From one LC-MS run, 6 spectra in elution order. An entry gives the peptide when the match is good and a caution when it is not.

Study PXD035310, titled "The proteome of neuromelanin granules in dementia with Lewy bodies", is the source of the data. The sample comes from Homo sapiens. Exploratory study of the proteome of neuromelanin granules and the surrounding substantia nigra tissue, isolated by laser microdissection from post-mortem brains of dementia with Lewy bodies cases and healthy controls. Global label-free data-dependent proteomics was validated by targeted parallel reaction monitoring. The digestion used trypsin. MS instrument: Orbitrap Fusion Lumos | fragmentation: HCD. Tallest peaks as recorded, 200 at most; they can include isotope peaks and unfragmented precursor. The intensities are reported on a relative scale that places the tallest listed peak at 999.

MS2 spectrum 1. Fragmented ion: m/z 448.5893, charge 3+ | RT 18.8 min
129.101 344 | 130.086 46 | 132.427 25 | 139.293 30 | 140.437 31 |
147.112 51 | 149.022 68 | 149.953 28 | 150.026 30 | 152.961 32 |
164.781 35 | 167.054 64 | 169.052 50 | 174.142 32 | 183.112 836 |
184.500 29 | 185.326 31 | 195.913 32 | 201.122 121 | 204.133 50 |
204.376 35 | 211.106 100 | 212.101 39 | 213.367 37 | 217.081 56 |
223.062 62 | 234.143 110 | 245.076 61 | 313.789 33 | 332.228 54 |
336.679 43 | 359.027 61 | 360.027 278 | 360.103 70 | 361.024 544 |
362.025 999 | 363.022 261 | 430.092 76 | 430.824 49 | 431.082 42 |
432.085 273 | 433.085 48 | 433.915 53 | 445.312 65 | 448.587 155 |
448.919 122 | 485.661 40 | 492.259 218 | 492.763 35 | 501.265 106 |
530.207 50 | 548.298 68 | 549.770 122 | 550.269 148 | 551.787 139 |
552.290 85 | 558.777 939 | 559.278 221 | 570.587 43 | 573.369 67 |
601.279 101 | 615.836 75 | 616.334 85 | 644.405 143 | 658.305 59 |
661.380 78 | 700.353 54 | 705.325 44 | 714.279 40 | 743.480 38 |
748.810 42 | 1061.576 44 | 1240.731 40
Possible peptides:
  LKDDEVAQLK(cam)K (uncertain, 40%)
Peak annotations: 129.101 y1-H2O | 448.587 parent(3+) | 644.405 y5 | 551.787 y9(2+) | 448.919 parent(3+)+i | 601.279 b5 | 616.334 y10(2+)+i | 552.290 y9(2+)+i | 615.836 y10(2+) | 573.369 y4 | 445.312 y3 | 700.353 b6 | 332.228 y2 | 147.112 y1 | 130.086 y1-NH3 | 743.480 y6

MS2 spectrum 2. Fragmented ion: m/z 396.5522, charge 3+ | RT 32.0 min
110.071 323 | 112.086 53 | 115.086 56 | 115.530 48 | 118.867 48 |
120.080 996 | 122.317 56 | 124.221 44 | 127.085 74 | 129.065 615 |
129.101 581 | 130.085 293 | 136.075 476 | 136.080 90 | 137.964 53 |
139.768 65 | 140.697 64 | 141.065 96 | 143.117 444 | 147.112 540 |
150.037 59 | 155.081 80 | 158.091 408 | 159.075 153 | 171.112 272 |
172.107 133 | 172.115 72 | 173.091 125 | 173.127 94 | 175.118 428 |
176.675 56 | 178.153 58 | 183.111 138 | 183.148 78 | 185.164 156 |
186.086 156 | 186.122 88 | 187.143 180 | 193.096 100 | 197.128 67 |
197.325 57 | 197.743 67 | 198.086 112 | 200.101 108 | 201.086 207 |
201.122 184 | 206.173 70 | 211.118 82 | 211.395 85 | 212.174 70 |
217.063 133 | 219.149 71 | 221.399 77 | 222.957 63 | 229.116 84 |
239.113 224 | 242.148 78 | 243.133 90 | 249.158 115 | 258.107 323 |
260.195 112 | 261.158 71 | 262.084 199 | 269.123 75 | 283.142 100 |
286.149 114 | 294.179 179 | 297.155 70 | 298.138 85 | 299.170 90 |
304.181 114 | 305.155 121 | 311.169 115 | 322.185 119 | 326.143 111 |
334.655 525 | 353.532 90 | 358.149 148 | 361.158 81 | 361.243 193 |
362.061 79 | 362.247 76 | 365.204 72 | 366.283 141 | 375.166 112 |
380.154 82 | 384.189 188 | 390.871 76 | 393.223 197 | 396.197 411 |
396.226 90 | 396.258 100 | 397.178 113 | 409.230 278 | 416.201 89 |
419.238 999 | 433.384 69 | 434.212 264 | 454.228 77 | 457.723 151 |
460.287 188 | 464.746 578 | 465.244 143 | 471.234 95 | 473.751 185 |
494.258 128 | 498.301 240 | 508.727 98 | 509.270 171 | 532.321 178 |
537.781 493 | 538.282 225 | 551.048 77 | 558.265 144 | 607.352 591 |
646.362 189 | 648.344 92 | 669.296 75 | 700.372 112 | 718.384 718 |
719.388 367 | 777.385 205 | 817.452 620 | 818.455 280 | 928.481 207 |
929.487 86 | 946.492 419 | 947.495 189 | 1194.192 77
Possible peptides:
  LGAEVYH(cam)TLK (outside chance, 35%)
Peak annotations: 718.384 y5 | 817.452 y6 | 129.101 y1-H2O | 464.746 y7-H2O(2+) | 147.112 y1 | 537.781 y9(2+) | 136.075 Imm-Y | 143.117 a2 | 946.492 y7 | 719.388 y5+i | 258.107 internal GAE | 110.071 Imm-H | 130.085 y1-NH3 | 818.455 y6+i | 409.230 y6(2+) | 171.112 b2 | 538.282 y9(2+)+i | 928.481 y7-H2O | 361.243 y3 | 947.495 y7+i | 473.751 y7(2+) | 509.270 y8(2+) | 558.265 internal VYH(cam)T | 465.244 y7-H2O(2+)+i | 700.372 y5-H2O | 260.195 y2 | 929.487 y7-H2O+i | 242.148 b3 | 362.247 y3+i | 390.871 parent-NH3(3+) | 172.115 b2+i

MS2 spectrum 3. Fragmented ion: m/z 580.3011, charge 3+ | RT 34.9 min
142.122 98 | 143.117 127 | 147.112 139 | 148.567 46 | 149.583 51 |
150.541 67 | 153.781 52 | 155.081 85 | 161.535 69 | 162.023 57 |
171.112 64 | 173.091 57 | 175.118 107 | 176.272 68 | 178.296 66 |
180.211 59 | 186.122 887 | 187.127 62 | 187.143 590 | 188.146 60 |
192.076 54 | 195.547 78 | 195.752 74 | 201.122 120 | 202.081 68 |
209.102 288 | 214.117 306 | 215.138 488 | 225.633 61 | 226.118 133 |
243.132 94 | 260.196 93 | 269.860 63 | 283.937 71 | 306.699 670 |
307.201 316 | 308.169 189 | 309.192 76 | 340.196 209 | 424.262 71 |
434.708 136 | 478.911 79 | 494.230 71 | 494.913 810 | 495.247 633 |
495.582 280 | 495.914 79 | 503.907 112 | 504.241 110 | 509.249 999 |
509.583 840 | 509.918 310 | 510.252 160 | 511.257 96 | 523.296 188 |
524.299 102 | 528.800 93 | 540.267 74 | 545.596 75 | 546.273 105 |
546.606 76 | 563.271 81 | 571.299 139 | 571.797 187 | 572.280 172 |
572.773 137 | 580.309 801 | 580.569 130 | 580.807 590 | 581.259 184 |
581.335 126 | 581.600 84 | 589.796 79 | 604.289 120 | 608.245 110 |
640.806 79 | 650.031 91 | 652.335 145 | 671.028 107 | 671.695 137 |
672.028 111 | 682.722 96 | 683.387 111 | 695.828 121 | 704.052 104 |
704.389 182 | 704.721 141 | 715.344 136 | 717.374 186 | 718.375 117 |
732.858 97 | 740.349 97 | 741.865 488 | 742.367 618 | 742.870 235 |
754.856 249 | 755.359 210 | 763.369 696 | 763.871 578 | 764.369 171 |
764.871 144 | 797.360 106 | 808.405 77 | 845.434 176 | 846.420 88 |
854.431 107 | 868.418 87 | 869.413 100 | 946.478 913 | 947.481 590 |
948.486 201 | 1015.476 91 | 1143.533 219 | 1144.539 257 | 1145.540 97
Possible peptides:
  ITPGARGAFSEEYK(cam)R (favoured, 70%)
Peak annotations: 763.369 y5-H2O | 187.143 a2 | 215.138 b2 | 1144.539 y9+i | 1143.533 y9 | 523.296 y3 | 764.369 y5-H2O+i | 652.335 y4 | 434.708 y6(2+) | 175.118 y1 | 524.299 y3+i | 1145.540 y9+2i | 1015.476 y7 | 868.418 y6 | 563.271 y9-H2O(2+) | 188.146 a2+i

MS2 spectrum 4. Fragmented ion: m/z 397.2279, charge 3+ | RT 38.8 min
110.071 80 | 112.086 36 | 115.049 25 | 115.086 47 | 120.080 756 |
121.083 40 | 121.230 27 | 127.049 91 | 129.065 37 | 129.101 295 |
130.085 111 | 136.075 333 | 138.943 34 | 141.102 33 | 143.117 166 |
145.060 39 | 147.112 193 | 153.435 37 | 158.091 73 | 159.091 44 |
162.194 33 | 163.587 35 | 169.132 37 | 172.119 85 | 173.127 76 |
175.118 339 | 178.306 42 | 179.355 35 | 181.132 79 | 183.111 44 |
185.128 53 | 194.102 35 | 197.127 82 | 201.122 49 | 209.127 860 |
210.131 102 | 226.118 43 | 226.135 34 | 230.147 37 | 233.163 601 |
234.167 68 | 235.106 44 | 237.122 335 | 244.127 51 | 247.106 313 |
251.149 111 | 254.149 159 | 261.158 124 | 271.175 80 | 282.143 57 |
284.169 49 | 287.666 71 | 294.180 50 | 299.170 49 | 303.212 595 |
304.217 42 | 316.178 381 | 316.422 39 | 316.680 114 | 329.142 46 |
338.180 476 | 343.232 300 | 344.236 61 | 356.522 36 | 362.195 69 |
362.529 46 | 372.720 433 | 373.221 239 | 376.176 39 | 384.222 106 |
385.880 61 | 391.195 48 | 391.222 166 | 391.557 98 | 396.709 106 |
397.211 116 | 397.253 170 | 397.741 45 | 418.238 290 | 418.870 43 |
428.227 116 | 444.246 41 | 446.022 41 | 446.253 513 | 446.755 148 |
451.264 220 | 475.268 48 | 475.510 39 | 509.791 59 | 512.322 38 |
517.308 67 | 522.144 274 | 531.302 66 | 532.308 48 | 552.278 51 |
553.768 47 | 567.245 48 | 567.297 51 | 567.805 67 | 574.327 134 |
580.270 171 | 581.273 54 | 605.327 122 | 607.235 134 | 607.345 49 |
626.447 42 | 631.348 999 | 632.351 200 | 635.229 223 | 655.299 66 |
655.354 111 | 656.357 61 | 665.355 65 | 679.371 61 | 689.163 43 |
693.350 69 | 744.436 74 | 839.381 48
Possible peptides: no confident match

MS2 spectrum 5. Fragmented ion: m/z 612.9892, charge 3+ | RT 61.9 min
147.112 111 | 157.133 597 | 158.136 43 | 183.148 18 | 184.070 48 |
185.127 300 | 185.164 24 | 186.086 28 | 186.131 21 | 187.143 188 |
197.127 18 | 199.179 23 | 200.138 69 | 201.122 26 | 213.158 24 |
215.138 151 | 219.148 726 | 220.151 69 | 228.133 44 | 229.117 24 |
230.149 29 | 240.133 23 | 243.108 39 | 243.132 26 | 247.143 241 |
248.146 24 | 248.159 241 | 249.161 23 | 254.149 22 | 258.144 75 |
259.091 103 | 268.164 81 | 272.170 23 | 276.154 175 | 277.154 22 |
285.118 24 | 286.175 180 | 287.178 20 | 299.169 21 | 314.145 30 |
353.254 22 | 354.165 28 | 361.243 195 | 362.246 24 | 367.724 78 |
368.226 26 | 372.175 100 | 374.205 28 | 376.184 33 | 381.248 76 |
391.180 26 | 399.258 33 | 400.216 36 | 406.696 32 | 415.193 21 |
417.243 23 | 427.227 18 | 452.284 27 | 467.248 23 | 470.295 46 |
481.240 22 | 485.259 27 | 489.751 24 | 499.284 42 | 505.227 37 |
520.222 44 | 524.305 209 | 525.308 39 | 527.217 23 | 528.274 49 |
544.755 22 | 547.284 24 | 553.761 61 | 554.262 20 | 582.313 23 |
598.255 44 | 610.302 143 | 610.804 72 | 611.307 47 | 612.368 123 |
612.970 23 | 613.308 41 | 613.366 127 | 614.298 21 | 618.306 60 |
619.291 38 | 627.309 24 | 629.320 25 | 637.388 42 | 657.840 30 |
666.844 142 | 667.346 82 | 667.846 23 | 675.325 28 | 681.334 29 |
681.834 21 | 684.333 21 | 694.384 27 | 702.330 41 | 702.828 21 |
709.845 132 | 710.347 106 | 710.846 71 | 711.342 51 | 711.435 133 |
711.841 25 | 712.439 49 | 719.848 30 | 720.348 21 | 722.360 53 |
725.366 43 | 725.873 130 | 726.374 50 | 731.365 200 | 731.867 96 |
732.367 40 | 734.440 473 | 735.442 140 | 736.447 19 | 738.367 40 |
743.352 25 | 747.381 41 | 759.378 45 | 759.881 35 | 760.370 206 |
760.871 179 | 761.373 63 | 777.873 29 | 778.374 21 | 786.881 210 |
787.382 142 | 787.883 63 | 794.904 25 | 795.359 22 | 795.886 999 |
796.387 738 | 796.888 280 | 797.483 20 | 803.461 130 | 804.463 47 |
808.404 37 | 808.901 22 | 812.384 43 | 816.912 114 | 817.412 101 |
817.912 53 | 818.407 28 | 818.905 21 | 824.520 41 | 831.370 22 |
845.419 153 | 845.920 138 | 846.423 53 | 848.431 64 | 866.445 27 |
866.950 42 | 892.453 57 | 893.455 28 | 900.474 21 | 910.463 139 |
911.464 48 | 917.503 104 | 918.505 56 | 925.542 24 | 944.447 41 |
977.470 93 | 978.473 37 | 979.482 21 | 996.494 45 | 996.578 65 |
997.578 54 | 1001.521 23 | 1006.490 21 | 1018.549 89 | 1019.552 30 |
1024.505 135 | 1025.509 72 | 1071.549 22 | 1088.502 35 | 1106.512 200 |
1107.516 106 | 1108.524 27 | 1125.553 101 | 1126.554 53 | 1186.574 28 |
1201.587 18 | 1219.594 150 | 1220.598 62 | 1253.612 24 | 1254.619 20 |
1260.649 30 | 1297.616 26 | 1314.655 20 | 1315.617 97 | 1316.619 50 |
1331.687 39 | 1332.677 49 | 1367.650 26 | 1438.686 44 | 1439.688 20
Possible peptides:
  AITIANQTNC(cam)P(ox)LYITK (uncertain, 50%)
Peak annotations: 157.133 a2 | 185.127 b2 | 248.159 y2 | 524.305 y4 | 361.243 y3 | 286.175 b3 | 910.463 y7 | 1024.505 y8 | 147.112 y1 | 1125.553 y9 | 268.164 b3-H2O | 381.248 b4-H2O | 1025.509 y8+i | 618.306 y10-H2O(2+) | 892.453 y7-H2O | 1126.554 y9+i | 911.464 y7+i | 470.295 b5 | 1438.686 y12 | 158.136 a2+i | 637.388 y5 | 525.308 y4+i | 400.216 internal TIAN | 399.258 b4 | 314.145 internal ANQ | 719.848 y12(2+) | 230.149 y2-H2O | 893.455 y7-H2O+i | 675.325 y11-H2O(2+) | 694.384 b7-H2O | 452.284 b5-H2O | 1367.650 y11 | 362.246 y3+i | 627.309 y10(2+) | 1253.612 y10 | 249.161 y2+i | 415.193 internal ANQT | 299.169 internal IAN | 186.131 b2+i | 1006.490 y8-H2O | 720.348 y12(2+)+i | 684.333 y11(2+) | 1439.688 y12+i | 287.178 b3+i | 1254.619 y10+i | 427.227 internal IANQ

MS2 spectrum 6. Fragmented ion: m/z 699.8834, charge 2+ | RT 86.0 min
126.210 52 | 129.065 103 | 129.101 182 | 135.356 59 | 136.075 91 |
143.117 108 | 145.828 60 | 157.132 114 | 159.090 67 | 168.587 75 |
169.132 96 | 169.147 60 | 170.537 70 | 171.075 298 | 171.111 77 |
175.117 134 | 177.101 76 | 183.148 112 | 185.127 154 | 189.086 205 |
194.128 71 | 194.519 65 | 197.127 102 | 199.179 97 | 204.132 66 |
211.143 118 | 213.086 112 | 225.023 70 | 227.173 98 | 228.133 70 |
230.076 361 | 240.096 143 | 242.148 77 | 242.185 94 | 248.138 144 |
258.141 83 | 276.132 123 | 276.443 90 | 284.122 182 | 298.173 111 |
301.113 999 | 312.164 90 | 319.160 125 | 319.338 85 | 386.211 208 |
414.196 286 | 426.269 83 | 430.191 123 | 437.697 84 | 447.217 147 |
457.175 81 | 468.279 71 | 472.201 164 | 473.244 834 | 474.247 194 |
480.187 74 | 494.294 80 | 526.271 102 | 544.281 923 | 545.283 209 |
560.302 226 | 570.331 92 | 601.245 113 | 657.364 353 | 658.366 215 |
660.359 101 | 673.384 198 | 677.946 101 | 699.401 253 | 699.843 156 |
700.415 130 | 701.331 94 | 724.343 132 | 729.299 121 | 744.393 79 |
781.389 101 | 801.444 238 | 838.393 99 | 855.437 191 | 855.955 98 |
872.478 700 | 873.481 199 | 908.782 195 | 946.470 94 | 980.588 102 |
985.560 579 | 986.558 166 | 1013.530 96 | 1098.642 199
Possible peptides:
  DNALLAQLIQD(cam)K (favoured, 65%)
  DNALLAQLIQDK(cam) (outside chance, 5%)
Peak annotations (best match): 301.113 b3 | 872.478 y7 | 985.560 y8 | 230.076 b2 | 414.196 b4 | 801.444 y6 | 560.302 y4 | 1098.642 y9 | 873.481 y7+i | 673.384 y5 | 129.101 y1-H2O | 986.558 y8+i | 447.217 y3 | 319.160 y2 | 430.191 y3-NH3 | 426.269 internal LLAQ